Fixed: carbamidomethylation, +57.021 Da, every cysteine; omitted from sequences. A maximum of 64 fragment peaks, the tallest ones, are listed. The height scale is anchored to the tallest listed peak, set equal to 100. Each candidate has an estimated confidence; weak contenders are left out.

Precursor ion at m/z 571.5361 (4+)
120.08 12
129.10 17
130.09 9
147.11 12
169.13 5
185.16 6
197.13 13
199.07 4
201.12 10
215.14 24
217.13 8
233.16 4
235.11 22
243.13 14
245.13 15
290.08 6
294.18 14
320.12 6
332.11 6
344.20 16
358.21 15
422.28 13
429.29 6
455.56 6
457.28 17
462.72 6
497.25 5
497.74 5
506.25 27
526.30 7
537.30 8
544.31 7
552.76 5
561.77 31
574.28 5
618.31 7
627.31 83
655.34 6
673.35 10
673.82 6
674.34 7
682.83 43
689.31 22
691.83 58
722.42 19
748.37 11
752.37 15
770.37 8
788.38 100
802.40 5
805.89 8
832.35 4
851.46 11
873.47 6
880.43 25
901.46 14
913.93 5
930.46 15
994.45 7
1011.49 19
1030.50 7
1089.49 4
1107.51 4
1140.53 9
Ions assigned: 147.11: y1, 294.18: y2, 422.28: y3, 537.30: y4, 722.42: y6, 851.46: y7, 1011.49: y8, 506.25: y8(2+), 1140.53: y9, 627.31: y10(2+), 691.83: y11(2+), 748.37: y12(2+), 805.89: y13(2+), 913.93: y15(2+), 197.13: b2, 344.20: b3, 457.28: b4, 544.31: b5, 673.35: b6, 788.38: b7, 901.46: b8, 1030.50: b9, 129.10: y1-H2O, 130.09: y1-NH3, 497.25: y8-H2O(2+), 497.74: y8-NH3(2+), 561.77: y9-H2O(2+), 618.31: y10-H2O(2+), 682.83: y11-H2O(2+), 526.30: b5-H2O, 655.34: b6-H2O, 770.37: b7-H2O, 169.13: a2, 429.29: a4, 873.47: a8, 201.12: int IS, 215.14: int LE-CO, 217.13: int PF-CO, 243.13: int LE, 245.13: int PF, 290.08: int EC, 332.11: int SED, 358.21: int PFI, 574.28: int PFISE, 689.31: int PFISED, 120.08: F immonium
Plausible peptides:
1. VPFISEDLELECEGKDKFK (confidence 0.80)
2. PVFISEDLELECEGKDKFK (confidence 0.20)
These differ by one swap of neighbours.

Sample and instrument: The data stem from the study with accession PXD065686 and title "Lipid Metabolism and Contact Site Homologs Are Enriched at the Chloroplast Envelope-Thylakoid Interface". Organism: Lathyrus oleraceus. Recorded for this sample: material: chloroplast membrane fraction; extract: sucrose gradient membrane fraction, in-gel tryptic digest. Enzymatic digestion was performed using trypsin. Measurements were performed with Orbitrap Eclipse as the instrument.